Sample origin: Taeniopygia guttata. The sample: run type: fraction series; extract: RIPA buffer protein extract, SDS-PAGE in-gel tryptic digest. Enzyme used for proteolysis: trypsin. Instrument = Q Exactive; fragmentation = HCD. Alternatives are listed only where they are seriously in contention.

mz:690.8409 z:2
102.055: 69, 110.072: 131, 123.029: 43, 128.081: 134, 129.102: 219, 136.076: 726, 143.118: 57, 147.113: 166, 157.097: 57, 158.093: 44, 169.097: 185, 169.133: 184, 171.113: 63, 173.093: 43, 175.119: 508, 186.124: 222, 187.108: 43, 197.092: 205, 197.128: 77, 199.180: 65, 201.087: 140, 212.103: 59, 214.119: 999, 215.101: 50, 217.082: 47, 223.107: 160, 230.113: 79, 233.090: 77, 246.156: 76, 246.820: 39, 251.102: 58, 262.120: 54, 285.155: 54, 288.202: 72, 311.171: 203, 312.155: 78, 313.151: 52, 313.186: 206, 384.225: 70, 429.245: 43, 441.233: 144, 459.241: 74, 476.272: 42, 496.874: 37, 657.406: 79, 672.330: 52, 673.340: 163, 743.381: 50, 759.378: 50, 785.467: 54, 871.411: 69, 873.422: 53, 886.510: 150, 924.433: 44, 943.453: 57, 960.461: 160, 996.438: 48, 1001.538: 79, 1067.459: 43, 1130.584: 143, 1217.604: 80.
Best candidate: YSEDTQQQIIR
Chance of being right: 99%
Other candidates: none
Modified residues: none
Theoretical neutral mass: 1379.6681 Da
Error: -0.6 ppm
Explained intensity: 31%
Cleavages seen: 8 of 10
Species: Taeniopygia guttata
Order not shown by the fragments: Q7-I9
Fragment annotation: 175.119 = y1 | 288.202 = y2 | 657.406 = y5 | 785.467 = y6 | 886.510 = y7 | 1001.538 = y8 | 1130.584 = y9 | 1217.604 = y10 | 251.102 = b2 | 158.093 = y1-NH3 | 233.090 = b2-H2O | 223.107 = a2 | 102.055 = Imm-E | 136.076 = Imm-Y